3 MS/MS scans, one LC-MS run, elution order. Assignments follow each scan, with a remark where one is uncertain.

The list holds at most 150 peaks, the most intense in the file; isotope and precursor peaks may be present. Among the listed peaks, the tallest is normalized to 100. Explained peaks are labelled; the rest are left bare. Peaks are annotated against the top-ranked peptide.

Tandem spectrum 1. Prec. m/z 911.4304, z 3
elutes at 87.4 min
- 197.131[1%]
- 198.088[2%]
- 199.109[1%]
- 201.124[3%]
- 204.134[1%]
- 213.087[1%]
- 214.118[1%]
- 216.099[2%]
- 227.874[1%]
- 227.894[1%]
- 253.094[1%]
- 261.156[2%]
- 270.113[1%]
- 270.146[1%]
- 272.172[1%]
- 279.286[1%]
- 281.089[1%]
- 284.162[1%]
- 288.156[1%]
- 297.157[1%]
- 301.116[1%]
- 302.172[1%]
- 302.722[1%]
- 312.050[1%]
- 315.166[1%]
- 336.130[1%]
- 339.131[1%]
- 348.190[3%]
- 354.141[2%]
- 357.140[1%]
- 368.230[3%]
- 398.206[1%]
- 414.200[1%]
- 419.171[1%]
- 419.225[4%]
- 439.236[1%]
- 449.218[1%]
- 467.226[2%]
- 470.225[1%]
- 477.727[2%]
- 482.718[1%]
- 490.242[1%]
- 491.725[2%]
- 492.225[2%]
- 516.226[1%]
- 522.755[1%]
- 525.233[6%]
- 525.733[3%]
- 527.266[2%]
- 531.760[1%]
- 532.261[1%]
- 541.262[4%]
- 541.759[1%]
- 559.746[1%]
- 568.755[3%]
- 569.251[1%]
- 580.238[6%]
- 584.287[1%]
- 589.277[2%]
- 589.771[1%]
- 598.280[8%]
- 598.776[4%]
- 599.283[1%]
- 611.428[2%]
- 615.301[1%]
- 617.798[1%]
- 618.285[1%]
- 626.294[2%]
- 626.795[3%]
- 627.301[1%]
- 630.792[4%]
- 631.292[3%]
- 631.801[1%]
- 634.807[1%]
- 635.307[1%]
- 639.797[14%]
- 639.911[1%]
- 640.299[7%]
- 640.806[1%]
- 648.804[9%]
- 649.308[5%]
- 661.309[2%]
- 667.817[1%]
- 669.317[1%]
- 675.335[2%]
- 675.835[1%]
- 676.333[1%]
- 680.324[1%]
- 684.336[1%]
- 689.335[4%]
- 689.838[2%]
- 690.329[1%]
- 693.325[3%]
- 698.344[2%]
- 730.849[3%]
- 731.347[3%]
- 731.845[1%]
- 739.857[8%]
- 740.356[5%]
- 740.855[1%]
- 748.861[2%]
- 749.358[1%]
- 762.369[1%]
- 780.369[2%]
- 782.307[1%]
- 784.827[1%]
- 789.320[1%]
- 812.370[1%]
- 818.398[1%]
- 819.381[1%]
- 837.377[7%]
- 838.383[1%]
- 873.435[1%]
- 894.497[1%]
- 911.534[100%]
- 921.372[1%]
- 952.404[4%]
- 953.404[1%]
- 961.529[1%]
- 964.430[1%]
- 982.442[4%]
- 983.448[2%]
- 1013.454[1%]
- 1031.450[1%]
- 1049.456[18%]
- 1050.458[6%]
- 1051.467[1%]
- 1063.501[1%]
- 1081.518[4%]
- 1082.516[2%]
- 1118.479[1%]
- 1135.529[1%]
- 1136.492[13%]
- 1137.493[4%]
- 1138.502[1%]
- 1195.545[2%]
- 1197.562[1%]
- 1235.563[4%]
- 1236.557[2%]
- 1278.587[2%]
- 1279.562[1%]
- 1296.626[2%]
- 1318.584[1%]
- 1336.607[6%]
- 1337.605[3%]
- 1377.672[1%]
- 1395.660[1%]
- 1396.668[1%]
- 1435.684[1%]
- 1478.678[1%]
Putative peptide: none found
Measured neutral mass: 2731.269 Da

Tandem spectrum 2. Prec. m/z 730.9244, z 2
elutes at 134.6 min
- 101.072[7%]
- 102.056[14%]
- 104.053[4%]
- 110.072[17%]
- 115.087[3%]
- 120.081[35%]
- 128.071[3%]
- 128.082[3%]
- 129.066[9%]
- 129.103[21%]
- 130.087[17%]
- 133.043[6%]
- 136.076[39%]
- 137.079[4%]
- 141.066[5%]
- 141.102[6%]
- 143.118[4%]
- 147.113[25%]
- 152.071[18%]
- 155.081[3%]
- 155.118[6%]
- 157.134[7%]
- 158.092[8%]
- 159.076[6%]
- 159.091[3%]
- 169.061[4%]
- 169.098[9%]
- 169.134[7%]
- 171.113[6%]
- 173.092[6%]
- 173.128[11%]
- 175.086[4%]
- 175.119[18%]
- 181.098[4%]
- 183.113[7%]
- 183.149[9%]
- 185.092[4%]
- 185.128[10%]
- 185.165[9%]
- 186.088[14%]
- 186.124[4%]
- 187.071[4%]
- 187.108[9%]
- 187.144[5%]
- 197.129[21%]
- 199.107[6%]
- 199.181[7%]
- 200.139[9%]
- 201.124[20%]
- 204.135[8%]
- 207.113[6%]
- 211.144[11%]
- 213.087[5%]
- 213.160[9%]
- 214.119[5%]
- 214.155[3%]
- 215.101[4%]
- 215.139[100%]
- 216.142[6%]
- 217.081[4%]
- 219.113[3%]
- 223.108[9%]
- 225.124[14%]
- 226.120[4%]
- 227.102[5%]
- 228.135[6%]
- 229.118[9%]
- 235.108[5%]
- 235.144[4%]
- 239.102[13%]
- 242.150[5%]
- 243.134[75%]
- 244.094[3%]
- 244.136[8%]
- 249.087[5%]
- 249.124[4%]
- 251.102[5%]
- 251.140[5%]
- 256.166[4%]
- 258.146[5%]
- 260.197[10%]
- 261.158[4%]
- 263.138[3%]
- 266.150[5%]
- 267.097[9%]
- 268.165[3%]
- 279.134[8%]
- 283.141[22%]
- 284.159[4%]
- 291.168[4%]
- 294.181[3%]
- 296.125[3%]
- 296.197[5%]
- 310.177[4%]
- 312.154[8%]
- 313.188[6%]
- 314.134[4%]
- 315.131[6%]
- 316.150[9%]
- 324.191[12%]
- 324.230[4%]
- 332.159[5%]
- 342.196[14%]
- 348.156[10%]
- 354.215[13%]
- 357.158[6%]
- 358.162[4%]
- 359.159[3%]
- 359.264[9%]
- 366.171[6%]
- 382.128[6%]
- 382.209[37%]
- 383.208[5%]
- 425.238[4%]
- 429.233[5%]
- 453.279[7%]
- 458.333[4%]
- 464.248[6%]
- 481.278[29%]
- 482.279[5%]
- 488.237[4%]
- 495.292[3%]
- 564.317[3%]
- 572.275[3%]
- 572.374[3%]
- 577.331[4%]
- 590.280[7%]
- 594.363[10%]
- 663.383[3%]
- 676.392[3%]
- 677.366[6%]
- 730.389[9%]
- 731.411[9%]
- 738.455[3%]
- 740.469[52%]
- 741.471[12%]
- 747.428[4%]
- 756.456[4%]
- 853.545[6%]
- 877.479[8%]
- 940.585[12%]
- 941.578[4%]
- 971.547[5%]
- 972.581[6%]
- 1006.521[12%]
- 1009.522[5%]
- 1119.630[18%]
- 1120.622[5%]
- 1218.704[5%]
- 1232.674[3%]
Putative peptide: no peptide assigned
Measured neutral mass: 1459.834 Da

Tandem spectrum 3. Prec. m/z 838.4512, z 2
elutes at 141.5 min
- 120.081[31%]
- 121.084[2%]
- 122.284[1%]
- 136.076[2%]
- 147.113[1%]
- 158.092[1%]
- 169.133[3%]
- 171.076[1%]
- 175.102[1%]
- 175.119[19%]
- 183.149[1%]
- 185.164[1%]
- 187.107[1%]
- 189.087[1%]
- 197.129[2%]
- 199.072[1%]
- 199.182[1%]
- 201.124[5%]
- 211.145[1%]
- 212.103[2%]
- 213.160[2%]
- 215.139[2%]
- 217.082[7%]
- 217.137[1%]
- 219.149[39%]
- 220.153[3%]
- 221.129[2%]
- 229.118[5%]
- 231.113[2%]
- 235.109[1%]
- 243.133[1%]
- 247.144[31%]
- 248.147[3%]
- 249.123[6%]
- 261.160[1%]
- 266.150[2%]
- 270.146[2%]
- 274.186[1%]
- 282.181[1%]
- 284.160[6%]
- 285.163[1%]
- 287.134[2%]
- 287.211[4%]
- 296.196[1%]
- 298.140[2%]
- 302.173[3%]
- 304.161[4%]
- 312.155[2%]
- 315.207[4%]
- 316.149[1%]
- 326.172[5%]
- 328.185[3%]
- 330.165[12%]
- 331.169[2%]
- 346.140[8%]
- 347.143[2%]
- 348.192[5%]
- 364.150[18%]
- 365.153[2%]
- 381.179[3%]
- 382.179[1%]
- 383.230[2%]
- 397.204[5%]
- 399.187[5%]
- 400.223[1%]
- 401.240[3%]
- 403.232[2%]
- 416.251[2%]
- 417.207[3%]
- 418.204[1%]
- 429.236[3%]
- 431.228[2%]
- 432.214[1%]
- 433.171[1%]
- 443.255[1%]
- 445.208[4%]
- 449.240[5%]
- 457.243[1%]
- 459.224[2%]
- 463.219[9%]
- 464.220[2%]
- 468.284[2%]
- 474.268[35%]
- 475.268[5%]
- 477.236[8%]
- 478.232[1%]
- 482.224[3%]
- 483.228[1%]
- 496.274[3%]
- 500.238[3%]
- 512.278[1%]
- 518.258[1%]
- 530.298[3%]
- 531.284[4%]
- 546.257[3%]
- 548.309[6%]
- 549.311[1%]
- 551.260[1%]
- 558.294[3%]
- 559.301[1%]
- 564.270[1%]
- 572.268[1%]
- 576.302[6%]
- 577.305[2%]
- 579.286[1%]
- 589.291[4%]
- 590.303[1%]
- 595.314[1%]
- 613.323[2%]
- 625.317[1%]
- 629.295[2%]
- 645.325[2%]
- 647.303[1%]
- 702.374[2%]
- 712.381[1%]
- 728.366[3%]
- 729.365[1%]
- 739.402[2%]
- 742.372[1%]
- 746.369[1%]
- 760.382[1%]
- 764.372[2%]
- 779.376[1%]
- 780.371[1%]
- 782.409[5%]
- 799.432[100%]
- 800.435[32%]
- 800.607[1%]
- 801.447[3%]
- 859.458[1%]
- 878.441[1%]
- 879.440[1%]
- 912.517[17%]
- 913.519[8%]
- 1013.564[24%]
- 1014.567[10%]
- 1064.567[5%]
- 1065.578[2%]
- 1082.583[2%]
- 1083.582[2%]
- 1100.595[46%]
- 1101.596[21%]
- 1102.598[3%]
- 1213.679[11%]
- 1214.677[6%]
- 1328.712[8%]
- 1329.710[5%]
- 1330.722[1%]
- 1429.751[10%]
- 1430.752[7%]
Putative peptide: none found
Measured neutral mass: 1674.888 Da

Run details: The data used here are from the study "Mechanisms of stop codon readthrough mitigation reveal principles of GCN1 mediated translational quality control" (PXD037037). The study covers Caenorhabditis elegans and Homo sapiens. Proteins were subjected to digestion with trypsin. How were the spectra acquired? On Q Exactive HF, using HCD.